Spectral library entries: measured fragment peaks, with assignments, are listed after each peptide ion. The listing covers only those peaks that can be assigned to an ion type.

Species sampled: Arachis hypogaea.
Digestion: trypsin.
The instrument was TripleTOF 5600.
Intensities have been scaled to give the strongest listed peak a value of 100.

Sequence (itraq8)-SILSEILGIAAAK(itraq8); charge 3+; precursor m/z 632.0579
Mz=305.213, relInt=15, assignment=cleaved tag
Mz=392.241, relInt=20, assignment=b1
Mz=451.311, relInt=86, assignment=y1
Mz=505.321, relInt=29, assignment=b2
Mz=522.350, relInt=64, assignment=y2
Mz=593.395, relInt=50, assignment=y3
Mz=618.404, relInt=37, assignment=b3
Mz=664.413, relInt=47, assignment=y4
Mz=687.419, relInt=22, assignment=b4-H2O
Mz=705.435, relInt=19, assignment=b4
Mz=777.526, relInt=9, assignment=y5
Mz=816.459, relInt=13, assignment=b5-H2O
Mz=834.476, relInt=100, assignment=b5
Mz=834.541, relInt=23, assignment=y6
Mz=929.566, relInt=10, assignment=b6-H2O
Mz=947.572, relInt=55, assignment=b6
Mz=947.614, relInt=11, assignment=y7
Mz=1060.657, relInt=15, assignment=b7
Mz=1060.700, relInt=9, assignment=y8
Mz=1117.670, relInt=20, assignment=b8
Est. probability: 99%

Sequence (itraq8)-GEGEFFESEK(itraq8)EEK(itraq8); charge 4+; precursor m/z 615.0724
Mz=305.212, relInt=35, assignment=cleaved tag
Mz=362.233, relInt=16, assignment=b1
Mz=451.323, relInt=26, assignment=y1
Mz=463.284, relInt=7, assignment=a2
Mz=491.272, relInt=22, assignment=b2
Mz=548.293, relInt=27, assignment=b3
Mz=562.338, relInt=7, assignment=y2-H2O
Mz=580.357, relInt=31, assignment=y2
Mz=677.336, relInt=100, assignment=b4
Mz=679.391, relInt=21, assignment=y6²⁺
Mz=691.400, relInt=9, assignment=y3-H2O
Mz=709.409, relInt=12, assignment=y3
Mz=743.919, relInt=7, assignment=y7²⁺
Mz=796.406, relInt=9, assignment=a5
Mz=824.404, relInt=57, assignment=b5
Mz=971.460, relInt=9, assignment=b6
Mz=1100.518, relInt=7, assignment=b7
Mz=1486.792, relInt=16, assignment=y7
Mz=1633.878, relInt=14, assignment=y8
Est. probability: 99%

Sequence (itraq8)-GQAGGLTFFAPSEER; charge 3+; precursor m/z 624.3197
Mz=175.121, relInt=19, assignment=y1
Mz=304.159, relInt=16, assignment=y2
Mz=305.211, relInt=6, assignment=cleaved tag
Mz=362.235, relInt=15, assignment=b1
Mz=462.292, relInt=7, assignment=a2
Mz=490.289, relInt=23, assignment=b2
Mz=520.233, relInt=13, assignment=y4
Mz=561.334, relInt=10, assignment=b3
Mz=600.253, relInt=10, assignment=y5-NH3
Mz=617.286, relInt=100, assignment=y5
Mz=618.346, relInt=19, assignment=b4
Mz=675.369, relInt=82, assignment=b5
Mz=688.331, relInt=45, assignment=y6
Mz=760.461, relInt=16, assignment=a6
Mz=788.464, relInt=24, assignment=b6
Mz=835.401, relInt=36, assignment=y7
Mz=871.487, relInt=51, assignment=b7-H2O
Mz=889.504, relInt=13, assignment=b7
Mz=982.473, relInt=13, assignment=y8
Mz=1008.575, relInt=5, assignment=a8
Mz=1018.555, relInt=7, assignment=b8-H2O
Mz=1036.572, relInt=5, assignment=b8
Mz=1083.494, relInt=10, assignment=y9
Est. probability: 99%

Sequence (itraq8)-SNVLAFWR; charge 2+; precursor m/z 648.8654
Mz=159.090, relInt=80, assignment=imm(W)
Mz=175.119, relInt=100, assignment=y1
Mz=344.173, relInt=60, assignment=y2-NH3
Mz=392.240, relInt=30, assignment=b1
Mz=491.241, relInt=30, assignment=y3-NH3
Mz=506.291, relInt=50, assignment=b2
Mz=508.268, relInt=25, assignment=y3
Mz=577.356, relInt=30, assignment=a3
Mz=579.315, relInt=31, assignment=y4
Mz=605.348, relInt=45, assignment=b3
Mz=718.443, relInt=32, assignment=b4
Mz=789.477, relInt=43, assignment=b5
Mz=791.463, relInt=35, assignment=y6
Mz=905.500, relInt=42, assignment=y7
Mz=936.534, relInt=24, assignment=b6
Est. probability: 99%

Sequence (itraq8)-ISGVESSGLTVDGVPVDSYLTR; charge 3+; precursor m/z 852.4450
Mz=136.074, relInt=28, assignment=imm(Y)
Mz=175.121, relInt=29, assignment=y1
Mz=305.211, relInt=37, assignment=cleaved tag
Mz=418.297, relInt=42, assignment=b1
Mz=505.333, relInt=20, assignment=b2
Mz=562.356, relInt=23, assignment=b3
Mz=639.344, relInt=41, assignment=y5
Mz=661.430, relInt=29, assignment=b4
Mz=754.372, relInt=21, assignment=y6
Mz=790.464, relInt=33, assignment=b5
Mz=950.494, relInt=100, assignment=y8
Mz=964.523, relInt=17, assignment=b7
Mz=1021.547, relInt=32, assignment=b8
Mz=1106.605, relInt=25, assignment=y10
Mz=1134.622, relInt=24, assignment=b9
Mz=1221.603, relInt=20, assignment=y11
Mz=1235.684, relInt=20, assignment=b10
Est. probability: 99%

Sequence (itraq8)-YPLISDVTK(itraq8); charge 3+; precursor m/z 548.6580
Mz=136.077, relInt=4, assignment=imm(Y)
Mz=183.150, relInt=6, assignment=PL-CO internal
Mz=187.108, relInt=3, assignment=DV-CO internal
Mz=201.124, relInt=2, assignment=IS internal
Mz=203.067, relInt=2, assignment=SD internal
Mz=211.144, relInt=6, assignment=PL internal
Mz=215.102, relInt=1, assignment=DV internal
Mz=298.140, relInt=2, assignment=ISD-H2O internal
Mz=305.209, relInt=13, assignment=cleaved tag
Mz=316.148, relInt=2, assignment=ISD internal
Mz=440.277, relInt=15, assignment=a1
Mz=451.315, relInt=20, assignment=y1
Mz=468.273, relInt=100, assignment=b1
Mz=526.287, relInt=2, assignment=PLISD internal
Mz=552.362, relInt=28, assignment=y2
Mz=565.328, relInt=5, assignment=b2
Mz=650.417, relInt=10, assignment=a3
Mz=651.440, relInt=5, assignment=y3
Mz=678.407, relInt=26, assignment=b3
Mz=766.465, relInt=2, assignment=y4
Mz=791.482, relInt=2, assignment=b4
Mz=853.492, relInt=5, assignment=y5
Mz=993.563, relInt=3, assignment=b6
Est. probability: 99%